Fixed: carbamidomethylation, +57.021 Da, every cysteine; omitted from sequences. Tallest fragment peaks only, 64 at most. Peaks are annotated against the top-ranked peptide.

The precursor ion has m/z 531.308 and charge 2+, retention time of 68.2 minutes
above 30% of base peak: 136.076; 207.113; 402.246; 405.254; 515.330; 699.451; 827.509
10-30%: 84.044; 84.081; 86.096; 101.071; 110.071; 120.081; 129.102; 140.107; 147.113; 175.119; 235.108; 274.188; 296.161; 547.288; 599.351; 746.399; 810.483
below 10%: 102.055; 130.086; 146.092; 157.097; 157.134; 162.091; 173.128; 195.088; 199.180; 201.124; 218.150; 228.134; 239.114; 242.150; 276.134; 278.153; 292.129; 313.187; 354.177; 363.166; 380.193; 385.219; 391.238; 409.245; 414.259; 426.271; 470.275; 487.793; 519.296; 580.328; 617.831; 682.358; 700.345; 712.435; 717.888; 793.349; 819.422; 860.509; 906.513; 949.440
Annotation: {"Imm-Q-NH3": 84.044, "Imm-L/I": 86.096, "Imm-Q": 101.071, "Imm-F": 120.081, "y1": 175.119, "a2": 207.113, "internal QV": 228.134, "b2": 235.108, "internal IQ": 242.150, "y2": 274.188, "internal FQ": 276.134, "internal QK(prop)": 313.187, "b3": 363.166, "y3-NH3": 385.219, "y3": 402.246, "y6^2+": 414.259, "internal QK(prop)I": 426.271, "y7^2+": 487.793, "y4": 515.330, "a4": 519.296, "b4": 547.288, "y5": 699.451, "y6-NH3": 810.483, "y6": 827.509}
Ranked matches:
* SFQK(prop)IQVR, probability 90%
Theoretical neutral mass: 1060.6029 Da | Bond coverage: 7 of 7 | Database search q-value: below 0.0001 | Source protein: Small ribosomal subunit protein eS7 (RPS7, P62081)

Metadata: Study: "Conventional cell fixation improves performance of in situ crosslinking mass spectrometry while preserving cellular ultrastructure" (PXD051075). The study covers Escherichia coli and Homo sapiens. Sample details: strain: A549; material: cells; treatment: no fixation; dose: 1 mM labeling reagent; time: 30 min labeling; medium: Ham's F-12K with 10% FBS. Proteolytic enzyme: trypsin. The peptide ions were fragmented by HCD; the mass spectrometer was Orbitrap Eclipse.